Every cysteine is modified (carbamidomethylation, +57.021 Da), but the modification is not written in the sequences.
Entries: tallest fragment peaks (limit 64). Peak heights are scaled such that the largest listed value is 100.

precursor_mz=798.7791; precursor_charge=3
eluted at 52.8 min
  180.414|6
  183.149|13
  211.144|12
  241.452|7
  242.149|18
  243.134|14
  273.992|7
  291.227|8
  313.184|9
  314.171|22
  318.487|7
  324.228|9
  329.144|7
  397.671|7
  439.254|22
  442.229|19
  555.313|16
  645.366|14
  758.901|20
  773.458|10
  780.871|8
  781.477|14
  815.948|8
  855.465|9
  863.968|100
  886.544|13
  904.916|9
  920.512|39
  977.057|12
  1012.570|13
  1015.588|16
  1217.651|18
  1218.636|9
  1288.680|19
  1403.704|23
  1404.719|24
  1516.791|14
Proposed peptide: GALEAILPLLDASDELKAQAVTR
Estimated confidence: secure
Formula: C105H180N28O35; Error: -0.5 ppm; Matched intensity: 80%; Bond coverage: 13 of 22; Protein match: P-type Na(+) transporter (CTHT_0020970, G0S3G6); Residues: 634-656; Protein's organism: Chaetomium thermophilum
Fragment ions:
int(LP-CO) 183.149
int(LP) 211.144
b3 242.149
int(LE) 243.134
int(ALE) 314.171
int(ILP) 324.228
int(PLLD) 439.254
b5 442.229
b6 555.313
y6 645.366
y14++ 758.901
y7 773.458
y16++ 863.968
y8 886.544
y17++ 920.512
y18++ 977.057
y19++ 1012.570
y9 1015.588
y11 1217.651
y12 1288.680
y13 1403.704
y13 M+1 1404.719
y14 1516.791

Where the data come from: Sample: Thermochaetoides thermophila. Sample conditions: material: purified mitochondrial complex I. For digestion, trypsin was used. Fragmentation: HCD; instrument: Orbitrap Fusion Lumos.